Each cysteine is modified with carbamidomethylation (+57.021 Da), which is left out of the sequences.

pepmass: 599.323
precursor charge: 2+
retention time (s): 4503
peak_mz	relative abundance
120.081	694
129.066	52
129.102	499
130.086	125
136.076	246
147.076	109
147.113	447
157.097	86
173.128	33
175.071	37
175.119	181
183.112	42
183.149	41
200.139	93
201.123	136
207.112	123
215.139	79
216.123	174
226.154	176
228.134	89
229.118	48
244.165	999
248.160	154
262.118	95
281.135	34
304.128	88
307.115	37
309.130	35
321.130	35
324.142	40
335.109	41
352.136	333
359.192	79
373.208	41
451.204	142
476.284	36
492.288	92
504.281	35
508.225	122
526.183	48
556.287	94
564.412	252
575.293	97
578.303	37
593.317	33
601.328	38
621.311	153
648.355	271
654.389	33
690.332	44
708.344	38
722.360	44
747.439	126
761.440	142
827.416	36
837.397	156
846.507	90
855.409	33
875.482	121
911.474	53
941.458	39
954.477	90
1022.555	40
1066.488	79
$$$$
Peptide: [Carbamyl]-NGHVGISFVPK [moderate, 80%]
Precursor neutral mass: 1196.631 Da
Matched peaks:
* 120.081 = imm F
* 129.102 = y1-H2O
* 130.086 = y1-NH3
* 147.113 = y1
* 157.097 = int. VG
* 173.128 = int. IS-CO
* 183.112 = int. IS-H2O
* 201.123 = int. IS
* 226.154 = y2-H2O
* 244.165 = y2
* 324.142 = a3
* 335.109 = b3-NH3
* 352.136 = b3
* 451.204 = b4
* 492.288 = y9++
* 508.225 = b5
* 593.317 = a6
* 621.311 = b6
* 690.332 = b7-H2O
* 708.344 = b7
* 747.439 = y7
* 827.416 = a8
* 837.397 = b8-H2O
* 846.507 = y8
* 855.409 = b8
* 954.477 = b9

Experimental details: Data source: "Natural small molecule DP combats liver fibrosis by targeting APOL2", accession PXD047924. Biological source: Homo sapiens. Sample conditions: strain: LX-2; material: hepatic stellate cells (live-cell labeling); comparison: 10 µM DP-PT probe versus no-probe control. Cleavage enzyme: trypsin. The fragmentation method was HCD, and the measurements were made on Q Exactive.